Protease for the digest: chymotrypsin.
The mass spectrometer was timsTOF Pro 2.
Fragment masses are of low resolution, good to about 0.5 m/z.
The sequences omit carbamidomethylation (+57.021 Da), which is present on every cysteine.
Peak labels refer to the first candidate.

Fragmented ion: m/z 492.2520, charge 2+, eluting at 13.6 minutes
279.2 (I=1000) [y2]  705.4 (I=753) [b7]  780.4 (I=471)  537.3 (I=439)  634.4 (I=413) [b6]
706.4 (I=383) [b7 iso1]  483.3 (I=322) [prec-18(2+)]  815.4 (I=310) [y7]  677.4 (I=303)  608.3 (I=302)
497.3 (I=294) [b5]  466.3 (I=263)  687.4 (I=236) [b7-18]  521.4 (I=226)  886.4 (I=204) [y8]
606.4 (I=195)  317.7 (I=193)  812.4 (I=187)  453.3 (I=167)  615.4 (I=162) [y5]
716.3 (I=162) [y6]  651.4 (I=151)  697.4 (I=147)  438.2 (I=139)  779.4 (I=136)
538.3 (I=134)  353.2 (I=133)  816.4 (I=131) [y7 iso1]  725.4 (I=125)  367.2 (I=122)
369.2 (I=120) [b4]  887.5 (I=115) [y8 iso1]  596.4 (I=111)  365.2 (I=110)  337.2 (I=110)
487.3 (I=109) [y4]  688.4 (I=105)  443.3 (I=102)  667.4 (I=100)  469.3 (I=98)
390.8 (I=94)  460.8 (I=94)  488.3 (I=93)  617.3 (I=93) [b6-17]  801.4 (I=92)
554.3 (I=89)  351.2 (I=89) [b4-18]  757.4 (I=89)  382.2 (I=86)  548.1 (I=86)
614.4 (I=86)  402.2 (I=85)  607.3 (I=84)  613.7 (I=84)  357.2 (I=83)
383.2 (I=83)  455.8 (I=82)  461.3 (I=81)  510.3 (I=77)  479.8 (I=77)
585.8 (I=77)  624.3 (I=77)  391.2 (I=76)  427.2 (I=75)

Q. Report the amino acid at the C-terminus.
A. Y = tyrosine.

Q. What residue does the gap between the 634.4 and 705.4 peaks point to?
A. The difference is 71.0, which corresponds to alanine (A), residue mass 71.0.

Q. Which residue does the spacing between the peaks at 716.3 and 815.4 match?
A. Peak-to-peak difference 99.1; matches valine (V), residue mass 99.1.

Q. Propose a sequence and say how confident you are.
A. PAVTQHAPY, 0.99

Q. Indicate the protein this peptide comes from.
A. Thioredoxin-dependent peroxide reductase, mitochondrial (PRDX3, P30048), residues 63 to 71.

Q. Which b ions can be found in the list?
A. b4, b5, b6 and b7.

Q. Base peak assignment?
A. What appears at m/z 279.2 is y2, namely the last 2 residues (PY), charge 1+.